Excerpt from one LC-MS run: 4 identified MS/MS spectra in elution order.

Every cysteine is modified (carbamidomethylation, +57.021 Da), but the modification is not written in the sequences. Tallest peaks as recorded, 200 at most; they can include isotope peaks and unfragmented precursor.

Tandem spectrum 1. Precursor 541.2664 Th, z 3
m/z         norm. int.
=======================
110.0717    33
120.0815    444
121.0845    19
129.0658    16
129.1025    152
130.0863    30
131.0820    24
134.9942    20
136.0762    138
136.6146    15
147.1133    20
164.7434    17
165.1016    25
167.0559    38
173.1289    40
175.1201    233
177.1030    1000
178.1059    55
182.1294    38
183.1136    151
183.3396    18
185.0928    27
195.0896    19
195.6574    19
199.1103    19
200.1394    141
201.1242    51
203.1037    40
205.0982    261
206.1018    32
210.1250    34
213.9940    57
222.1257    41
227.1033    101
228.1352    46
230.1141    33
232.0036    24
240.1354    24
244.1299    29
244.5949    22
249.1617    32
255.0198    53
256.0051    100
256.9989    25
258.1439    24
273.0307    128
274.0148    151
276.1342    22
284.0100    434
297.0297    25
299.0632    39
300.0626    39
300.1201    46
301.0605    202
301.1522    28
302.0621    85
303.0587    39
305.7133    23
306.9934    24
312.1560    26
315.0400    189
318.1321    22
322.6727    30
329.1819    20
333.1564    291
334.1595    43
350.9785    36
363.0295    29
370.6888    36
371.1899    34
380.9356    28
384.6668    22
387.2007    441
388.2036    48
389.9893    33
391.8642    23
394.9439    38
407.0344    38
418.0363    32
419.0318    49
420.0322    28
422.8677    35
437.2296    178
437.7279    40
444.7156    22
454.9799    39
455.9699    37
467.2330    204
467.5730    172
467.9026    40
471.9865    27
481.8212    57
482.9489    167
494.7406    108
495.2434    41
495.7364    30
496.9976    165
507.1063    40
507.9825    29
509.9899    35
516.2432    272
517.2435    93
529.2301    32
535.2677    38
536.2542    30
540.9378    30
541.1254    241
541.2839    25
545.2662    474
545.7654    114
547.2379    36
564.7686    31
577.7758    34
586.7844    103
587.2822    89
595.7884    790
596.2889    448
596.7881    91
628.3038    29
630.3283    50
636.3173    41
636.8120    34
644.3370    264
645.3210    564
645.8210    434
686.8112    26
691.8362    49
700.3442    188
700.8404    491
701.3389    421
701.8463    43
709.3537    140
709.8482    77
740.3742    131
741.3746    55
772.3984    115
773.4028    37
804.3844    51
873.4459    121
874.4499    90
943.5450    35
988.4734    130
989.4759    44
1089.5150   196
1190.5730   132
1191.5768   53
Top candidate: GFQVTTDTQKEPDR (confidence 0.99)
Intensity explained: 67% | Protein match: Autophagy-related protein 9B (ATG9B, Q674R7) | Observed mass: 1620.777 Da
Peaks accounted for: 175.12 is y1; 387.20 is y3; 516.24 is y4; 644.34 is y5; 322.67 is y5^2; 772.40 is y6; 873.45 is y7; 437.23 is y7^2; 988.47 is y8; 494.74 is y8^2; 1089.52 is y9; 545.27 is y9^2; 1190.57 is y10; 595.79 is y10^2; 645.32 is y11^2; 709.35 is y12^2; 205.10 is b2; 333.16 is b3; 536.25 is y9-18^2; 586.78 is y10-18^2; 636.32 is y11-18^2; 700.34 is y12-18^2; 700.84 is y12-17^2; 177.10 is a2; 535.27 is prec-18^3; 173.13 is internal-VT-28; 183.11 is internal-VT-18; 185.09 is internal-TT-18; 199.11 is internal-EP-28; 200.14 is internal-QV-28; 201.12 is internal-VT; 203.10 is internal-TT; 227.10 is internal-EP; 228.14 is internal-QV; 230.11 is internal-TQ; 240.14 is internal-KE-18; 258.14 is internal-KE; 276.13 is internal-FQ; 300.12 is internal-TTD-18; 318.13 is internal-TTD; 329.18 is internal-QVT; 120.08 is imm(F); 121.08 is imm(F) iso1; 178.11 is a2 iso1; 206.10 is b2 iso1; 334.16 is b3 iso1; 388.20 is y3 iso1; 437.73 is y7^2 iso1; 495.24 is y8^2 iso1; 517.24 is y4 iso1; 545.77 is y9^2 iso1; 587.28 is y10-18^2 iso1; 596.29 is y10^2 iso1; 596.79 is y10^2 iso2; 645.82 is y11^2 iso1; 701.34 is y12-17^2 iso1; 701.85 is y12-17^2 iso2; 773.40 is y6 iso1; 874.45 is y7 iso1; 989.48 is y8 iso1; 1191.58 is y10 iso1

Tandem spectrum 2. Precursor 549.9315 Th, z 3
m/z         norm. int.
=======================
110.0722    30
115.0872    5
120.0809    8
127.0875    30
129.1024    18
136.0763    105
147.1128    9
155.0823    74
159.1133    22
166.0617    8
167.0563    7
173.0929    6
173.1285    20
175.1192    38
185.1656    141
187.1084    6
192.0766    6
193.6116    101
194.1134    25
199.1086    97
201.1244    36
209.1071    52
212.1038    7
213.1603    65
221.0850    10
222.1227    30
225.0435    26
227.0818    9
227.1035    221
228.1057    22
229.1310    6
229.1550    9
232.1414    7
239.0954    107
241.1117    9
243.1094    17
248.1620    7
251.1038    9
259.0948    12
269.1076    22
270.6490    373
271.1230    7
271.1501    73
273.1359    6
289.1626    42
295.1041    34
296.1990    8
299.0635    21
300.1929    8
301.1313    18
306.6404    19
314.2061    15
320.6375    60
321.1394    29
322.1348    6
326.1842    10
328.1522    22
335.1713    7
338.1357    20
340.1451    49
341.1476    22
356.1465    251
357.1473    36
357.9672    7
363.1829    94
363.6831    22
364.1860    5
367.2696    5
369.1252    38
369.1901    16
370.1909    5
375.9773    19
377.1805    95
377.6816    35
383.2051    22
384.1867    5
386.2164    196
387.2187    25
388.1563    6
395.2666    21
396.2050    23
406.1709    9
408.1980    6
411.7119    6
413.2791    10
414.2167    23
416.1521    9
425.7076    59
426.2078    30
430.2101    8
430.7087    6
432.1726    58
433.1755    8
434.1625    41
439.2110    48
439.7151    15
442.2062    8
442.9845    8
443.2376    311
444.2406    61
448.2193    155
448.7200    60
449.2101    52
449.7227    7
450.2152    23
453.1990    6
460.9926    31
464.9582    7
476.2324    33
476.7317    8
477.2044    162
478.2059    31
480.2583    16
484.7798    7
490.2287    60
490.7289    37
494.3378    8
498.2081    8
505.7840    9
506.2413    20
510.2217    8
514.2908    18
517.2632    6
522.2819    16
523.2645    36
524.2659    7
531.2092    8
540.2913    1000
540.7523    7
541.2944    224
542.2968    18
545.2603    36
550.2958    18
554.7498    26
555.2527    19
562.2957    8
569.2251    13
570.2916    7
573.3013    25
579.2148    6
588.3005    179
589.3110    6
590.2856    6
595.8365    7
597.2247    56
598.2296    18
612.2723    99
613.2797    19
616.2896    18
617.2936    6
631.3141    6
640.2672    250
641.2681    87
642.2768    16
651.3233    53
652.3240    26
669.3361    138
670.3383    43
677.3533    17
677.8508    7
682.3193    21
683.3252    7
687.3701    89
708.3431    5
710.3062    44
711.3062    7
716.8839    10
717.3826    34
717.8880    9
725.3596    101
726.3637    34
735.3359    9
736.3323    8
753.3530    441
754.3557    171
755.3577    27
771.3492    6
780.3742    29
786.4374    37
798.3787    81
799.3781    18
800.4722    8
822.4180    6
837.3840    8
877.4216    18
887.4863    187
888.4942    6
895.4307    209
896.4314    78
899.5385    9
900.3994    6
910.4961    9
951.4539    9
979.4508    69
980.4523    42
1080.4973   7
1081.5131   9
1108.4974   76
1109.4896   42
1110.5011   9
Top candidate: AHMHYLPEEPGPGGR (confidence 0.99)
Intensity explained: 75% | Protein match: Autophagy-related protein 9B (ATG9B, Q674R7) | Observed mass: 1646.773 Da
Peaks accounted for: 175.12 is y1; 232.14 is y2; 289.16 is y3; 386.22 is y4; 193.61 is y4^2; 443.24 is y5; 222.12 is y5^2; 540.29 is y6; 270.65 is y6^2; 669.34 is y7; 335.17 is y7^2; 798.38 is y8; 895.43 is y9; 448.22 is y9^2; 209.11 is b2; 340.15 is b3; 477.20 is b4; 640.27 is b5; 320.64 is b5^2; 753.35 is b6; 377.18 is b6^2; 425.71 is b7^2; 979.45 is b8; 490.23 is b8^2; 1108.50 is b9; 554.75 is b9^2; 271.15 is y3-18; 369.19 is y4-17; 523.26 is y6-17; 651.32 is y7-18; 780.37 is y8-18; 877.42 is y9-18; 439.21 is y9-18^2; 322.13 is b3-18; 735.34 is b6-18; 449.21 is a4; 612.27 is a5; 725.36 is a6; 951.45 is a8; 1080.50 is a9; 127.09 is internal-PG-28; 155.08 is internal-PG; 199.11 is internal-PE-28; 212.10 is internal-GPG; 227.10 is internal-PE; 241.11 is internal-HM-28; 259.09 is internal-EE; 269.11 is internal-HM; 273.14 is internal-HY-28; 301.13 is internal-HY; 338.14 is internal-PEE-18; 356.15 is internal-PEE; 414.22 is internal-HYL; 432.17 is internal-MHY; 453.20 is internal-PEEP; 510.22 is internal-PEEPG; 545.26 is internal-MHYL; 110.07 is imm(H); 136.08 is imm(Y); 194.11 is y4^2 iso1; 228.11 is internal-PE iso1; 321.14 is b5^2 iso1; 341.15 is b3 iso1; 357.15 is internal-PEE iso1; 370.19 is y4-17 iso1; 377.68 is b6^2 iso1; 387.22 is y4 iso1; 426.21 is b7^2 iso1; 433.18 is internal-MHY iso1; 439.72 is y9-18^2 iso1; 444.24 is y5 iso1; 448.72 is y9^2 iso1; 450.22 is a4 iso1; 478.21 is b4 iso1; 490.73 is b8^2 iso1; 524.27 is y6-17 iso1; 541.29 is y6 iso1; 542.30 is y6 iso2; 555.25 is b9^2 iso1; 613.28 is a5 iso1; 641.27 is b5 iso1; 642.28 is b5 iso2; 652.32 is y7-18 iso1; 670.34 is y7 iso1; 726.36 is a6 iso1; 754.36 is b6 iso1; 755.36 is b6 iso2; 799.38 is y8 iso1; 896.43 is y9 iso1; 980.45 is b8 iso1

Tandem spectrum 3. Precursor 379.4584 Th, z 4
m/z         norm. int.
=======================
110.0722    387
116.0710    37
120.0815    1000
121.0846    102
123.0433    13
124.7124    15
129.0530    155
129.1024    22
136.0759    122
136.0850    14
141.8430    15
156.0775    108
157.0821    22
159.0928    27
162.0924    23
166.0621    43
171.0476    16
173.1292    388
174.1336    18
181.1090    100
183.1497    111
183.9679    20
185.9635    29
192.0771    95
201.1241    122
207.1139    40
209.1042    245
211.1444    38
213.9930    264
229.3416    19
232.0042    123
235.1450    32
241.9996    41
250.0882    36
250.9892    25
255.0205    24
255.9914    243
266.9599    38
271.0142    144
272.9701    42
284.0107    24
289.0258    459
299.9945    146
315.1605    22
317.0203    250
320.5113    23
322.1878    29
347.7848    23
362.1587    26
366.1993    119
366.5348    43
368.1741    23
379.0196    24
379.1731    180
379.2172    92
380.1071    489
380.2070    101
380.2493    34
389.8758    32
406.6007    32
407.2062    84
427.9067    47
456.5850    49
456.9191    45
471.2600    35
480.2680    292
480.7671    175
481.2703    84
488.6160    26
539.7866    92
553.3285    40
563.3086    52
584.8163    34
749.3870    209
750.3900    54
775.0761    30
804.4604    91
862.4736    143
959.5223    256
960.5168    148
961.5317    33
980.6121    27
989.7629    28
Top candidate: FSLAHPLWRPPGH (confidence 0.99)
Intensity explained: 52% | Protein match: Autophagy-related protein 9B (ATG9B, Q674R7) | Observed mass: 1513.804 Da
Peaks accounted for: 156.08 is y1; 407.21 is y4; 563.31 is y5; 749.39 is y6; 862.47 is y7; 959.52 is y8; 480.27 is y8^2; 320.51 is y8^3; 366.20 is y9^3; 389.88 is y10^3; 456.59 is y12^3; 207.11 is a2; 173.13 is internal-SL-28; 181.11 is internal-AH-28; 183.15 is internal-PL-28; 201.12 is internal-SL; 209.10 is internal-AH; 211.14 is internal-PL; 322.19 is internal-LAH; 553.33 is internal-PLWR; 110.07 is imm(H); 120.08 is imm(F); 159.09 is imm(W); 121.08 is imm(F) iso1; 157.08 is y1 iso1; 174.13 is internal-SL-28 iso1; 366.53 is y9^3 iso1; 456.92 is y12^3 iso1; 480.77 is y8^2 iso1; 481.27 is y8^2 iso2; 750.39 is y6 iso1

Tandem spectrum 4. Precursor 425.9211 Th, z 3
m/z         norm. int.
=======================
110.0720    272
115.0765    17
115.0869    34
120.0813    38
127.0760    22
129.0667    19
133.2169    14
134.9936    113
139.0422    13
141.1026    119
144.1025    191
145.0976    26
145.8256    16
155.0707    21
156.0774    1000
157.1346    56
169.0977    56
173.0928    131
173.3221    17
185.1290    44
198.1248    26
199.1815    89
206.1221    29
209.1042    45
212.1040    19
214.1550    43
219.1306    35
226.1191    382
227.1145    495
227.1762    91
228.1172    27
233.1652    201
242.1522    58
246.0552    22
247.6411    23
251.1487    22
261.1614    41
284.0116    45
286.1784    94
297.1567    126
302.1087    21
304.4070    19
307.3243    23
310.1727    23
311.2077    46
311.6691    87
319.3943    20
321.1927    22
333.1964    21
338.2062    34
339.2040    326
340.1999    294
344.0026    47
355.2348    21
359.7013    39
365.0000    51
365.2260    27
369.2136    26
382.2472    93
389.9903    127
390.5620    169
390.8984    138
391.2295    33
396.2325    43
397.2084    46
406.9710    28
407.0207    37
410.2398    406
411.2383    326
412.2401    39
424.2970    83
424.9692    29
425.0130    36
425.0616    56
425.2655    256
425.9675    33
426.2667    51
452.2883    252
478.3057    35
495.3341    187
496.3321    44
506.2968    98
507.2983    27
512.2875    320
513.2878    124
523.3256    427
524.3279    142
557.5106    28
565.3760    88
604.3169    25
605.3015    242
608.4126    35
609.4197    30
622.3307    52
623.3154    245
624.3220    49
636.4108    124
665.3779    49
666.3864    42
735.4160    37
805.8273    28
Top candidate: APQLLLQTALAH (confidence 0.99)
Intensity explained: 70% | Protein match: Autophagy-related protein 9B (ATG9B, Q674R7) | Observed mass: 1274.741 Da
Peaks accounted for: 156.08 is y1; 227.11 is y2; 340.20 is y3; 411.24 is y4; 206.12 is y4^2; 512.29 is y5; 169.10 is b2; 297.16 is b3; 410.24 is b4; 523.33 is b5; 636.41 is b6; 209.10 is y2-18; 247.64 is y5-18^2; 622.33 is y6-18; 623.32 is y6-17; 311.67 is y6-18^2; 735.42 is y7-18; 506.30 is b5-17; 141.10 is a2; 382.25 is a4; 495.33 is a5; 608.41 is a6; 145.10 is internal-TA-28; 157.13 is internal-AL-28; 173.09 is internal-TA; 185.13 is internal-AL; 198.12 is internal-PQ-28; 199.18 is internal-LL-28; 214.16 is internal-QL-28; 226.12 is internal-PQ; 227.18 is internal-LL; 242.15 is internal-QL; 286.18 is internal-TAL; 339.20 is internal-PQL; 355.23 is internal-QLL; 452.29 is internal-PQLL; 565.38 is internal-PQLLL; 110.07 is imm(H); 228.12 is y2 iso1; 412.24 is y4 iso1; 507.30 is b5-17 iso1; 513.29 is y5 iso1; 524.33 is b5 iso1; 624.32 is y6-17 iso1

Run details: The specimen is from Homo sapiens. The technique used to fragment the peptides was HCD.